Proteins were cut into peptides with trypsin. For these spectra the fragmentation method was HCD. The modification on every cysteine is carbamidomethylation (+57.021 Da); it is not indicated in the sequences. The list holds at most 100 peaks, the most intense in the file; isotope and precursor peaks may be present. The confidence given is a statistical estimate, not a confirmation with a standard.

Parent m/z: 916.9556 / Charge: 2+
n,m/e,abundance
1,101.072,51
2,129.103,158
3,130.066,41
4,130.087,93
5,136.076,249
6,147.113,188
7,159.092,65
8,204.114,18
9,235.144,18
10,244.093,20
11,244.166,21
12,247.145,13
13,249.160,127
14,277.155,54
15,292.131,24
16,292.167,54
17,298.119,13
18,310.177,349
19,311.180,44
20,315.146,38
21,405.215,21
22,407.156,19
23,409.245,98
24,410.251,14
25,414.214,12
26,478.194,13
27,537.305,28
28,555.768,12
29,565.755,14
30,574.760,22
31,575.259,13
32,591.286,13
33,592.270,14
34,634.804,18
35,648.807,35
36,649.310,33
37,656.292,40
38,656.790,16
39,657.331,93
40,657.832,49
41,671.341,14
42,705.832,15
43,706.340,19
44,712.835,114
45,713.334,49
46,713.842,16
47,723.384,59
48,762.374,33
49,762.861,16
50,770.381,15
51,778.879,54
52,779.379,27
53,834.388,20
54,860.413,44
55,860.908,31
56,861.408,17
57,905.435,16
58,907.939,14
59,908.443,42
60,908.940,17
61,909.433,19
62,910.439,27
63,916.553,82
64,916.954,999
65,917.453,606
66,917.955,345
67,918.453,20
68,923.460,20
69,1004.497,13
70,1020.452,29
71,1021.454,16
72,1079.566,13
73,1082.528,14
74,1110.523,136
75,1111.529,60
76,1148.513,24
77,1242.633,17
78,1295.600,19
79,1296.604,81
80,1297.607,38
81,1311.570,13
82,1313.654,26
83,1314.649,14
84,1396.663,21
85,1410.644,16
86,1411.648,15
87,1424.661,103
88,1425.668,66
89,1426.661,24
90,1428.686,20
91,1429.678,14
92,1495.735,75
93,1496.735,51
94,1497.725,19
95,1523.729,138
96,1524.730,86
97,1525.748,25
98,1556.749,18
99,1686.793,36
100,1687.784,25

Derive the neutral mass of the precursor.
Applying (m/z − 1.00728) × 2 yields 1831.897 Da.

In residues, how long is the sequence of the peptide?
14 amino acid residues.

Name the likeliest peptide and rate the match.
* IYQDAYRAEWQVYK (0.99)

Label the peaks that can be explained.
916.95 -> parent++, 917.45 -> parent++ 13C, 310.18 -> y2, 917.96 -> parent++ 13C2, 136.08 -> Y immonium, 147.11 -> y1, 129.10 -> y1-H2O, 1523.73 -> b12, 1110.52 -> b9, 249.16 -> a2, 712.84 -> b11++, 1424.66 -> b11, 409.25 -> y3, 657.33 -> y10++, 130.09 -> y1-NH3, 1524.73 -> b12 13C, 1296.60 -> b10, 1495.74 -> a12, 1425.67 -> b11 13C, 159.09 -> W immonium, 1111.53 -> b9 13C, 723.38 -> y5, 292.17 -> y2-H2O, 277.16 -> b2, 778.88 -> y12++, 1496.74 -> a12 13C, 101.07 -> Q immonium, 713.33 -> b11++ 13C, 657.83 -> y10++ 13C, 860.41 -> y13++, 311.18 -> y2 13C, 908.44 -> parent-NH3++, 315.15 -> internal WQ, 1297.61 -> b10 13C, 1686.79 -> b13, 648.81 -> b10++, 649.31 -> b10++ 13C, 762.37 -> b12++, 860.91 -> y13++ 13C, 537.31 -> y4, 779.38 -> y12++ 13C, 910.44 -> b7, 1313.65 -> y10, 1687.78 -> b13 13C, 1426.66 -> b11 13C2, 292.13 -> internal YQ, 405.22 -> b3, 1396.66 -> a11, 1428.69 -> y11, 923.46 -> y7, 918.45 -> parent++ 13C3, 244.09 -> internal QD, 407.16 -> internal YQD, 706.34 -> y11-NH3++, 1556.75 -> y12, 908.94 -> parent-NH3++ 13C, 1242.63 -> y9, 861.41 -> y13++ 13C2, 713.84 -> b11++ 13C2, 1082.53 -> a9, 1314.65 -> y10 13C, 410.25 -> y3 13C, 1429.68 -> y11 13C, 907.94 -> parent-H2O++, 478.19 -> internal YQDA, 1079.57 -> y8, 591.29 -> b5, 555.77 -> b9++, 414.21 -> internal WQV